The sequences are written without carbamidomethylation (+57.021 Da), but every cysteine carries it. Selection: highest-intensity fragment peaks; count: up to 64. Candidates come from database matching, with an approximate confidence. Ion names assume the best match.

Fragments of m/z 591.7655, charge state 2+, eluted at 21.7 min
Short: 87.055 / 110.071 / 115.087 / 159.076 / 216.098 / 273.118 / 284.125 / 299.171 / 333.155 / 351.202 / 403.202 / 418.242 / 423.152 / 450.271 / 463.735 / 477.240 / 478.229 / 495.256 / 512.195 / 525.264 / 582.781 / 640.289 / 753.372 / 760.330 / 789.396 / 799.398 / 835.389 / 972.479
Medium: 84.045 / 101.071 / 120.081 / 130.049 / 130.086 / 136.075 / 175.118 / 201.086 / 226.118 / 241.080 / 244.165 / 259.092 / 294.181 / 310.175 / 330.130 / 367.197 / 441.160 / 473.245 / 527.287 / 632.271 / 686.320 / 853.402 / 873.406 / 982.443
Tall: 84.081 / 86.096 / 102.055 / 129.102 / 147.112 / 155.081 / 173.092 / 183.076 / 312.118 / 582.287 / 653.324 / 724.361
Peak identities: 147.112 is y1 +K; 310.175 is y2 +Y; 367.197 is y3 +G; 495.256 is y4 +Q; 582.287 is y5 +S; 653.324 is y6 +A; 724.361 is y7 +A; 853.402 is y8 +E; 982.443 is y9 +E; 201.086 is b2 +EA; 330.130 is b3 +E; 129.102 is y1-H2O; 130.086 is y1-NH3; 478.229 is y4-NH3; 835.389 is y8-H2O; 183.076 is b2-H2O; 312.118 is b3-H2O; 441.160 is b4-H2O; 512.195 is b5-H2O; 102.055 is a1; 173.092 is a2; 241.080 is internal EE-H2O; 259.092 is internal EE; 273.118 is internal SQG; 84.045 is E-H2O immonium; 84.081 is K-NH3 immonium; 101.071 is Q immonium; 136.075 is Y immonium
Match: EAEEAASQGYK - high, 99%
PTMs: none | Molecular formula: C49H75N13O21 | Error: -3.0 ppm | Intensity explained: 67% | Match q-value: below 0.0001 | Taxon: Mytilus edulis | Order taken from the database: E1-A2
Likely co-fragmented peptide: GTGNKNNIVIQNDNNR, charge 3, m/z 590.97; its peaks: 159.076 is b2; 175.118 is y1; 216.098 is b3; 403.202 is y3; 632.271 is y5; 686.320 is b7; 760.330 is y6; 972.479 is y8

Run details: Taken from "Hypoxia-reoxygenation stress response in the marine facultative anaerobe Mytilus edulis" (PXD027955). Species of origin: Mytilus edulis. The sample: material: digestive gland mitochondria; extract: phosphoprotein enrichment; treatment: hypoxia-reoxygenation (10 min anoxia, 15 min reoxygenation). Peptides were generated by digestion with trypsin. MS used: Q Exactive.